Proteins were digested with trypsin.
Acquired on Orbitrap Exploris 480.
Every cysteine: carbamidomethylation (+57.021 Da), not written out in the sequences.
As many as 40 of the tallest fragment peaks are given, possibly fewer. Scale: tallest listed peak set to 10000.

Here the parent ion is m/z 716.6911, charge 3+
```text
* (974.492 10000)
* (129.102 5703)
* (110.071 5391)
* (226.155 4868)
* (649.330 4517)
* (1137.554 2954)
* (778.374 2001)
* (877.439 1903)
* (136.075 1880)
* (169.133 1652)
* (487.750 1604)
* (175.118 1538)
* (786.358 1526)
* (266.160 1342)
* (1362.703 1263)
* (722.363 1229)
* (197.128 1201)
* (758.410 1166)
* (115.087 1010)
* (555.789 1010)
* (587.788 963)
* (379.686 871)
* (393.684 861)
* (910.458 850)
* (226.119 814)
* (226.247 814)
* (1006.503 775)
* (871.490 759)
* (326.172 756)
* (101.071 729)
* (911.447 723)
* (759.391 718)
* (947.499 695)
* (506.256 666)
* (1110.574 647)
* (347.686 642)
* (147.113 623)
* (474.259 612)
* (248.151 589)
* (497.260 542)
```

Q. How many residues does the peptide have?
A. 17 residues.

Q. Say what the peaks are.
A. 974.492 y8+, 110.071 imm. H, 226.155 int(PK), 649.330 y5+, 1137.554 y9+, 778.374 y6+, 877.439 y7+, 136.075 imm. Y, 169.133 int(PV-CO), 487.750 y8++, 175.118 y1+, 786.358 b6+, 266.160 b2+, 1362.703 y11+, 722.363 b6-CH4SO+, 197.128 int(PV), 587.788 b9++, 393.684 b6++, 326.172 int(PVE), 506.256 b8++, 1110.574 b9-CH4SO+, 248.151 b2-H2O+

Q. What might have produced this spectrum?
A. HKEM[+15.9949]PFPKYPVEPFTER
Probability correct: 99%

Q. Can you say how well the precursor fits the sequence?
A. m/z (calc) = 716.6909; error = +0.2 ppm.

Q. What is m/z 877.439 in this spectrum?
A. The signal at m/z 877.439 is annotated y7+: the last 7 residues (VEPFTER), charge 1+.